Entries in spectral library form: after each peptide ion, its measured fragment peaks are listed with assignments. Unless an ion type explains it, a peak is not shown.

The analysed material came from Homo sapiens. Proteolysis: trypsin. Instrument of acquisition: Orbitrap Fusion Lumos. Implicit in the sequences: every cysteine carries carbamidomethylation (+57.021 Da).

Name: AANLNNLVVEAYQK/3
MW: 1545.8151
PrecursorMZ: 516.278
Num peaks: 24
136.075 13 immonium Y
143.081 8 b_2
201.123 9 internal VE-CO
229.118 10 internal VE
257.124 10 b_3
257.160 9 y_2-H2O
258.144 14 y_2-NH3
275.171 12 y_2
292.129 7 internal YQ
300.154 14 internal VEA
342.178 8 internal NLN
363.167 7 internal AYQ
370.208 9 b_4
438.235 18 y_3
484.253 12 b_5
509.272 34 y_4
581.269 29 b_6-NH3
598.295 42 b_6
620.304 7 y_5-H2O
638.315 42 y_5
694.354 24 b_7-NH3
711.378 22 b_7
737.382 100 y_6
836.451 43 y_7
Confidence: 99%

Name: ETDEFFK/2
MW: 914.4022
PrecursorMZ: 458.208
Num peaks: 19
102.055 34 a_1
120.080 36 immonium F
129.102 51 y_1-H2O
130.086 44 y_1-NH3
147.112 100 y_1
203.102 10 a_2
213.087 24 b_2-H2O
217.082 19 internal TD
245.077 68 internal DE
276.170 13 y_2-H2O
294.181 91 y_2
328.115 17 b_3-H2O
392.145 23 internal DEF
441.250 70 y_3
552.282 47 y_4-H2O
570.292 33 y_4
667.310 15 y_5-H2O
685.319 75 y_5
786.367 18 y_6
Confidence: 99%

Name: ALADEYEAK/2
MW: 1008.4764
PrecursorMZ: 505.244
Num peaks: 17
129.102 7 y_1-H2O
147.113 5 y_1
157.133 100 a_2
185.128 37 b_2
187.072 4 internal AD
201.123 12 y_2-NH3
218.150 15 y_2
293.113 5 internal EY
316.114 7 internal ADE
329.182 6 y_3-H2O
347.193 7 y_3
479.177 4 internal ADEY
510.256 11 y_4
639.299 15 y_5
754.324 31 y_6
825.361 98 y_7
938.447 4 y_8
Confidence: 99%

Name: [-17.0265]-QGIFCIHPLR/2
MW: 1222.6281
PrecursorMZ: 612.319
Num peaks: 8
120.080 74 immonium F
175.119 36 y_1
385.256 100 y_3
429.215 39 b_4
522.315 57 y_4
635.394 39 y_5
795.427 35 y_6
942.502 27 y_7
Confidence: 99%